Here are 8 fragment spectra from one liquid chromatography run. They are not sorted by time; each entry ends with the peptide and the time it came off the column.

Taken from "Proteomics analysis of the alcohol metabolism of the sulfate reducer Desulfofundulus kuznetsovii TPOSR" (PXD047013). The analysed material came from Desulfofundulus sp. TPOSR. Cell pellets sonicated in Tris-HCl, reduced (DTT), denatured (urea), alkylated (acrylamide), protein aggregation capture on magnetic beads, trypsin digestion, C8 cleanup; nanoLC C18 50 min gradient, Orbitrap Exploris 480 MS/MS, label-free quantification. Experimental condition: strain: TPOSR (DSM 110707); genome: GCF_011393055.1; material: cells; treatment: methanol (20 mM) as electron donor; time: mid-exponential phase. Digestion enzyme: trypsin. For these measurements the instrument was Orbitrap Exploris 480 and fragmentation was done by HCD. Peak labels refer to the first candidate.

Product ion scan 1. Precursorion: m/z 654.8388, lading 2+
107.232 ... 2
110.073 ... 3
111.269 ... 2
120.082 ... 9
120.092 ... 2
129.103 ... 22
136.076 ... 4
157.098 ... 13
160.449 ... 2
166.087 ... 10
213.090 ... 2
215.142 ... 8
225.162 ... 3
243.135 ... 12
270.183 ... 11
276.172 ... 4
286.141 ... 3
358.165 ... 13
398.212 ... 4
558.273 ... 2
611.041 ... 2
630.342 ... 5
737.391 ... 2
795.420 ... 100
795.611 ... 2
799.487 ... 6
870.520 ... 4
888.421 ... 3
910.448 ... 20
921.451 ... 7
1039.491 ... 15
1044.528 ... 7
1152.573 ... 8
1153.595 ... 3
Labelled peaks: 166.087 = y1 +F, 795.420 = y7, 398.212 = y7(2+), 910.448 = y8 +D, 1039.491 = y9 +E, 1152.573 = y10 +L, 157.098 = b2 +GV, 270.183 = b3 +L, 129.103 = a2, 213.090 = internal-DP, 215.142 = internal-LE-28, 243.135 = internal-LE, 358.165 = internal-LED, 630.342 = internal-PGRYGV, 120.082 = F immonium, 136.076 = Y immonium
Candidate peptides:
1. GVLEDPGRYGVF | 99%
Recorded at 33.0 min

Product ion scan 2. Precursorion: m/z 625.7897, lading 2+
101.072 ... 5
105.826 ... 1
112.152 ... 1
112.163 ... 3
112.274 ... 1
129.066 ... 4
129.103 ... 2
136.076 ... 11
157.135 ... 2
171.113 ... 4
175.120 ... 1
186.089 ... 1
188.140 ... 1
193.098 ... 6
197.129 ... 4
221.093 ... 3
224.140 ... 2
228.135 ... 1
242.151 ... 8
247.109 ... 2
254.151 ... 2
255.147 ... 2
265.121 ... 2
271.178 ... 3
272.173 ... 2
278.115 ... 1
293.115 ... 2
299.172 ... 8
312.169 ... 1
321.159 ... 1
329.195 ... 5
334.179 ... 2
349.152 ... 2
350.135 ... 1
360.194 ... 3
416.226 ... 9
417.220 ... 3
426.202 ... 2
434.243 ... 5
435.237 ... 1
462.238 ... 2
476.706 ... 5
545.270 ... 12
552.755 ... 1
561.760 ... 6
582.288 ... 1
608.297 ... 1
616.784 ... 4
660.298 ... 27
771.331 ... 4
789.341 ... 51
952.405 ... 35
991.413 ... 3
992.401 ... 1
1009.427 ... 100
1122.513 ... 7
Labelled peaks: 175.120 = y1 +R, 272.173 = y2 +P, 329.195 = y3 +G, 416.226 = y4 +S, 545.270 = y5 +E, 660.298 = y6 +D, 789.341 = y7 +E, 952.405 = y8 +Y, 476.706 = y8(2+), 1009.427 = y9 +G, 1122.513 = y10 +L, 561.760 = y10(2+), 129.066 = b2 +GA, 242.151 = b3 +L, 299.172 = b4 +G, 462.238 = b5 +Y, 255.147 = y2-17, 312.169 = y3-17, 771.331 = y7-18, 991.413 = y9-18, 992.401 = y9-17, 552.755 = y10-18(2+), 224.140 = b3-18, 101.072 = a2, 271.178 = a4, 434.243 = a5, 616.784 = precursor-18(2+), 171.113 = internal-LG, 193.098 = internal-GY-28, 221.093 = internal-GY, 265.121 = internal-YE-28, 293.115 = internal-YE, 334.179 = internal-LGY, 350.135 = internal-GYE, 136.076 = Y immonium
Candidate peptides:
1. GALGYEDESGPR | 99%
Recorded at 15.7 min

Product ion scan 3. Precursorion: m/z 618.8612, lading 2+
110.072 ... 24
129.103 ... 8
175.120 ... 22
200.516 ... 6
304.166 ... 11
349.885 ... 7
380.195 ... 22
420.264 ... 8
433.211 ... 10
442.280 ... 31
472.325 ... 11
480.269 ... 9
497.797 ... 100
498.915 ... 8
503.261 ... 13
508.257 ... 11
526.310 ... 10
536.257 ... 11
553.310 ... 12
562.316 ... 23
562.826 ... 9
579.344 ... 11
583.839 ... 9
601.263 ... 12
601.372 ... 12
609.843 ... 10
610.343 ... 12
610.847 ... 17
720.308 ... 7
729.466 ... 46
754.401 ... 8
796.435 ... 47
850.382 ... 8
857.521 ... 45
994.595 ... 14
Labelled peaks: 175.120 = y1 +R, 472.325 = y4 +VVV, 601.372 = y5 +E, 729.466 = y6 +K, 857.521 = y7 +Q, 994.595 = y8 +H, 497.797 = y8(2+), 562.316 = y9(2+) +E, 380.195 = b3 +LEH, 508.257 = b4 +Q, 420.264 = y7-18(2+), 553.310 = y9-18(2+), 610.343 = precursor-17(2+), 110.072 = H immonium, 610.847 = precursor-17(2+) 13C
Candidate peptides:
1. LEHQKEVVVR | 99%
Recorded at 8.4 min

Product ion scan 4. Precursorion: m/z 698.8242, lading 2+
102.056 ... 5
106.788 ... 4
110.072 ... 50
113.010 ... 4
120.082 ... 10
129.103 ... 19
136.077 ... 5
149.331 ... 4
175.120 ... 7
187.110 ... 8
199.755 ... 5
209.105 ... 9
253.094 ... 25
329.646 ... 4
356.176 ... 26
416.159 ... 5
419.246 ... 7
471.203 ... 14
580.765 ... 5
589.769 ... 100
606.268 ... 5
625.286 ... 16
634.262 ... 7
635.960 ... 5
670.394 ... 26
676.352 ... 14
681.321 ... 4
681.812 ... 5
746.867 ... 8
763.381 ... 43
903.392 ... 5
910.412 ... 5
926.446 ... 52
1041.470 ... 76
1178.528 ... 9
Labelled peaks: 175.120 = y1 +R, 419.246 = y3 +IM, 676.352 = y6 +GAE, 763.381 = y7 +S, 926.446 = y8 +Y, 1041.470 = y9 +D, 1178.528 = y10 +H, 589.769 = y10(2+), 625.286 = y11(2+) +A, 356.176 = b3 +FAH, 471.203 = b4 +D, 634.262 = b5 +Y, 580.765 = y10-18(2+), 606.268 = a5, 209.105 = internal-AH, 253.094 = internal-HD, 416.159 = internal-HDY, 102.056 = E immonium, 110.072 = H immonium, 120.082 = F immonium, 136.077 = Y immonium
Candidate peptides:
1. FAHDYSGAEIMR | 99%
Recorded at 19.0 min

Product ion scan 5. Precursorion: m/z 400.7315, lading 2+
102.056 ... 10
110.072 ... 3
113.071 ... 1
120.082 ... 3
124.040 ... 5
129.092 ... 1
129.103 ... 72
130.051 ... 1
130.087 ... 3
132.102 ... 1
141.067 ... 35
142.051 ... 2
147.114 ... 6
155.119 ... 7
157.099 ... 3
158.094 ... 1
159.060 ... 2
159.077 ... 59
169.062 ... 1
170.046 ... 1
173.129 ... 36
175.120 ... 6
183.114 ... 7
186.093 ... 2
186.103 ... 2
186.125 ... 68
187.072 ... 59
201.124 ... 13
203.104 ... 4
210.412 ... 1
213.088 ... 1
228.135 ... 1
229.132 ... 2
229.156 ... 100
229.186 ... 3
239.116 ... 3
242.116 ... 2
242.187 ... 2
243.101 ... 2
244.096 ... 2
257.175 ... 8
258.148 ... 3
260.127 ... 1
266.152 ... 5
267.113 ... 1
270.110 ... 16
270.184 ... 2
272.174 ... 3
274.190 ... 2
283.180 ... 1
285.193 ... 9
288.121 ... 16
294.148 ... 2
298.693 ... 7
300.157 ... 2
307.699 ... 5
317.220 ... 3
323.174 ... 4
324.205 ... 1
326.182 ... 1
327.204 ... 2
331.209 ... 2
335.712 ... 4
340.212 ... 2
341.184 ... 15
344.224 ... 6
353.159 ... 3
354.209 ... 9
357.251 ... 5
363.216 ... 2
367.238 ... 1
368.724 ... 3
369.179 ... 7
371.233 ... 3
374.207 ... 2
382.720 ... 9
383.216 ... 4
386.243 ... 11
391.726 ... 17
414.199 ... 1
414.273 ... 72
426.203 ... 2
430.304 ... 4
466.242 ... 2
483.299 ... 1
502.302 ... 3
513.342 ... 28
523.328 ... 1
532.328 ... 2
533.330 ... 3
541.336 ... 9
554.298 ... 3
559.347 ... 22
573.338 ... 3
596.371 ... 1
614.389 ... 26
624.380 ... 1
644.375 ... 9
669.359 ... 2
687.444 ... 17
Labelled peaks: 132.102 = y1 +L, 229.156 = y2 +P, 357.251 = y3 +K, 414.273 = y4 +G, 513.342 = y5 +V, 257.175 = y5(2+), 614.389 = y6 +T, 307.699 = y6(2+), 187.072 = b2 +GE, 288.121 = b3 +T, 669.359 = b7, 298.693 = y6-18(2+), 363.216 = y7-18(2+), 169.062 = b2-18, 270.110 = b3-18, 369.179 = b4-18, 426.203 = b5-18, 554.298 = b6-18, 159.077 = a2, 260.127 = a3, 391.726 = precursor-18(2+), 129.103 = internal-VG-28, 157.099 = internal-VG, 173.129 = internal-TV-28, 183.114 = internal-TV-18, 186.125 = internal-GK, 201.124 = internal-TV, 258.148 = internal-TVG, 283.180 = internal-GKP, 285.193 = internal-VGK, 386.243 = internal-TVGK, 102.056 = E immonium
Candidate peptides:
1. GETVGKPL | 99%
Recorded at 12.9 min

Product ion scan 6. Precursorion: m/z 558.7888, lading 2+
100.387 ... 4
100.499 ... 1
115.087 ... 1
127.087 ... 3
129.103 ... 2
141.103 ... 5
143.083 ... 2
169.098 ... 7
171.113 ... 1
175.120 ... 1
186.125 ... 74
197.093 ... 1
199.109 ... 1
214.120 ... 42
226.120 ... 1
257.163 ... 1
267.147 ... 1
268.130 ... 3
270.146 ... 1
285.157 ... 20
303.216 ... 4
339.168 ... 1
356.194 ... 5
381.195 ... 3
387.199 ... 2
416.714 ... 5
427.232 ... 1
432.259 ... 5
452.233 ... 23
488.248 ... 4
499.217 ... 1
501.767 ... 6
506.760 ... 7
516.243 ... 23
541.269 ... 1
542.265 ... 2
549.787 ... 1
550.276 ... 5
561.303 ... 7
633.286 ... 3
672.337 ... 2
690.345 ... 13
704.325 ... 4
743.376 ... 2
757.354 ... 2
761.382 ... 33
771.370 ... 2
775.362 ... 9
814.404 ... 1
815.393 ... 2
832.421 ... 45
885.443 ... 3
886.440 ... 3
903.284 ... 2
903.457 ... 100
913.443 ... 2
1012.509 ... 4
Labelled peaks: 303.216 = y2 +RK, 432.259 = y3 +E, 561.303 = y4 +E, 690.345 = y5 +E, 761.382 = y6 +A, 381.195 = y6(2+), 832.421 = y7 +A, 416.714 = y7(2+), 903.457 = y8 +A, 452.233 = y8(2+), 501.767 = y9(2+) +V, 214.120 = b2 +NV, 285.157 = b3 +A, 356.194 = b4 +A, 427.232 = b5 +A, 129.103 = y1-18, 672.337 = y5-18, 743.376 = y6-18, 814.404 = y7-18, 815.393 = y7-17, 885.443 = y8-18, 197.093 = b2-17, 267.147 = b3-18, 268.130 = b3-17, 339.168 = b4-17, 186.125 = a2, 257.163 = a3, 549.787 = precursor-18(2+), 550.276 = precursor-17(2+), 115.087 = internal-AA-28, 143.083 = internal-AA, 171.113 = internal-VA
Candidate peptides:
1. NVAAAEEERK | 99%
Recorded at 7.2 min

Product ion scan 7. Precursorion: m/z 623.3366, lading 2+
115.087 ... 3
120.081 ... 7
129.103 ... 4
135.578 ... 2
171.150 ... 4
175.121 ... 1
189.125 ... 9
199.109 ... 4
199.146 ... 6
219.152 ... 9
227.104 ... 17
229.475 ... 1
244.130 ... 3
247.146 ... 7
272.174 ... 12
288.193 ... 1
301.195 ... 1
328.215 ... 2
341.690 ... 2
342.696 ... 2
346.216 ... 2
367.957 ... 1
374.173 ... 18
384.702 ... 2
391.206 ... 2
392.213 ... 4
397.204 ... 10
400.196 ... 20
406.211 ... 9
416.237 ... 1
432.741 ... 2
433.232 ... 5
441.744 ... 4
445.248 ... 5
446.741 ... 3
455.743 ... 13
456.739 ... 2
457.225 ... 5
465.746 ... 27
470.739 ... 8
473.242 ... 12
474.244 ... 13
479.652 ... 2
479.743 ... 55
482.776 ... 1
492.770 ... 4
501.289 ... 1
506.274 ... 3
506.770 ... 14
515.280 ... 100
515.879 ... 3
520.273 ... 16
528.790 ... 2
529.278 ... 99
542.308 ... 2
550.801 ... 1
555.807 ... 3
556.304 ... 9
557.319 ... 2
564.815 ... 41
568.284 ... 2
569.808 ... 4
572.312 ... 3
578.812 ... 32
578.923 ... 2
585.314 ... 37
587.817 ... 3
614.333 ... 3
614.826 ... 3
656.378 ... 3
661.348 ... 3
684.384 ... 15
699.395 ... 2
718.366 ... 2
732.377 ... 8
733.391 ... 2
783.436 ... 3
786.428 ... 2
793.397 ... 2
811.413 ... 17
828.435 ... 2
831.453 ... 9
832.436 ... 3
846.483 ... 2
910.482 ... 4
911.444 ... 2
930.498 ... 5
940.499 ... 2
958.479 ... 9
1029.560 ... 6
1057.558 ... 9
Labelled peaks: 189.125 = y2 +VA, 288.193 = y3 +V, 846.483 = y8, 400.196 = b4, 585.314 = b6 +GK, 341.690 = b7(2+) +P, 811.413 = b8 +E, 406.211 = b8(2+), 958.479 = b9 +F, 479.743 = b9(2+), 1057.558 = b10 +V, 529.278 = b10(2+), 578.812 = b11(2+) +V, 568.284 = b6-17, 793.397 = b8-18, 397.204 = b8-18(2+), 470.739 = b9-18(2+), 520.273 = b10-18(2+), 569.808 = b11-18(2+), 557.319 = a6, 1029.560 = a10, 614.333 = precursor-18(2+), 614.826 = precursor-17(2+), 171.150 = internal-VV-28, 199.109 = internal-PE-28, 199.146 = internal-VV, 219.152 = internal-FV-28, 227.104 = internal-PE, 247.146 = internal-FV, 346.216 = internal-FVV, 374.173 = internal-PEF, 473.242 = internal-PEFV, 572.312 = internal-PEFVV, 120.081 = F immonium
Candidate peptides:
1. RGADGKPEFVVA | 99%
Recorded at 17.6 min

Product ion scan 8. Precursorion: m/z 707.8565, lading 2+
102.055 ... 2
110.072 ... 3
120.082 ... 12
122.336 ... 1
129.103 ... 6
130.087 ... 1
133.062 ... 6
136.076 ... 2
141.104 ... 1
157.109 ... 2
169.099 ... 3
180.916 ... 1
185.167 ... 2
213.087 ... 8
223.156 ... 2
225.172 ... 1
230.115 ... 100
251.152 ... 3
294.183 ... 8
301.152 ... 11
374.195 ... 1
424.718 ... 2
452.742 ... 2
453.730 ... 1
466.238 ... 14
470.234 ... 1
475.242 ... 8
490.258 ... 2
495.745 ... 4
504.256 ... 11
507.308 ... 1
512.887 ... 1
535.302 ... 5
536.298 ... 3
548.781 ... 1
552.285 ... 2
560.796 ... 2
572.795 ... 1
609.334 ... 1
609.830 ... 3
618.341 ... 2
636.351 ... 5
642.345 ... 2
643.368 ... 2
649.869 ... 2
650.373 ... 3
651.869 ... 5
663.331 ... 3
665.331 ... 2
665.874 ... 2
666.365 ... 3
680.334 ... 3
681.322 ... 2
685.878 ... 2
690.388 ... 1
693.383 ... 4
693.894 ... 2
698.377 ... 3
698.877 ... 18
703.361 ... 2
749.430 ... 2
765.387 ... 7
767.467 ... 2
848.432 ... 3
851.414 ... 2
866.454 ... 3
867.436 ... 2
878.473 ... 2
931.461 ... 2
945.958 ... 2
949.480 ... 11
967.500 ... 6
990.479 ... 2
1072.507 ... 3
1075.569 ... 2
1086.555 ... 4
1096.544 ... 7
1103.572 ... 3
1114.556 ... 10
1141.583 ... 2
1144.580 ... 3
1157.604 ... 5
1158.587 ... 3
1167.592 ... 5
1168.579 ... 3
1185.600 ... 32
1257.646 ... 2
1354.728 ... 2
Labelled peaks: 133.062 = y1 +N, 230.115 = y2 +P, 301.152 = y3 +A, 251.152 = b2 +HI, 535.302 = b6, 636.351 = b7 +T, 765.387 = b8 +E, 866.454 = b9 +T, 967.500 = b10 +T, 1114.556 = b11 +F, 1185.600 = b12 +A, 213.087 = y2-17, 618.341 = b7-18, 374.195 = b8-18(2+), 848.432 = b9-18, 424.718 = b9-18(2+), 949.480 = b10-18, 475.242 = b10-18(2+), 1096.544 = b11-18, 548.781 = b11-18(2+), 1167.592 = b12-18, 223.156 = a2, 507.308 = a6, 1157.604 = a12, 141.104 = internal-AP-28, 169.099 = internal-AP, 102.055 = E immonium, 110.072 = H immonium, 120.082 = F immonium
Candidate peptides:
1. HIAGGVTETTFAPN | 99%
Recorded at 21.0 min